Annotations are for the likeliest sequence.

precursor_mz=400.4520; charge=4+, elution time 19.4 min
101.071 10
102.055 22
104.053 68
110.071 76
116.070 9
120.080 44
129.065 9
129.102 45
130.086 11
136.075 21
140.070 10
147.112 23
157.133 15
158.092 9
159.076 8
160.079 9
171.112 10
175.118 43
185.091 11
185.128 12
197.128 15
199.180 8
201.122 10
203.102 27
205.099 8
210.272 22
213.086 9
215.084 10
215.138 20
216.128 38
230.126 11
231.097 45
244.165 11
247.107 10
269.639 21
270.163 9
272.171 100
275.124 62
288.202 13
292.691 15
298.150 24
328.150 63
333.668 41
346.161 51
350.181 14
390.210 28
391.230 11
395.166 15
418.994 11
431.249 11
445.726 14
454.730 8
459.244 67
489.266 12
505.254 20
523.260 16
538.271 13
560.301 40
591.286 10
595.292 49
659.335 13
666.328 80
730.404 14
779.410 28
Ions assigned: 175.118 y1; 272.171 y2; 538.271 y4; 269.639 y4^2; 595.292 y5; 298.150 y5^2; 666.328 y6; 333.668 y6^2; 779.410 y7; 390.210 y7^2; 454.730 y8^2; 505.254 y9^2; 275.124 b2; 346.161 b3; 459.244 b4; 230.126 b4^2; 158.092 y1-17; 445.726 y8-18^2; 328.150 b3-18; 431.249 a4; 101.071 int. AG-28; 129.065 int. AG; 157.133 int. AL-28; 185.128 int. AL; 203.102 int. TE-28; 213.086 int. TE-18; 231.097 int. TE; 395.166 int. AGHE; 102.055 immonium E; 104.053 immonium M; 110.071 immonium H
Top hit: HHALMTEIAGHEPR
P(correct): 99%
Chemical formula: C68H107N23O20S | Precursor error: +0.3 ppm | Intensity explained: 67% | Backbone bonds with an ion: 11 of 13 | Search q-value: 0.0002 | Source protein: Spectrin alpha chain, non-erythrocytic 1-like (LOC116308157, A0A6P8J9G7) | Measured neutral mass: 1597.779 Da

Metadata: Sample: Actinia fragacea. Conditions of this sample: extract: SDT buffer protein extract, trypsin digest. The proteins were cleaved with trypsin. Analysis was carried out on Q Exactive HF.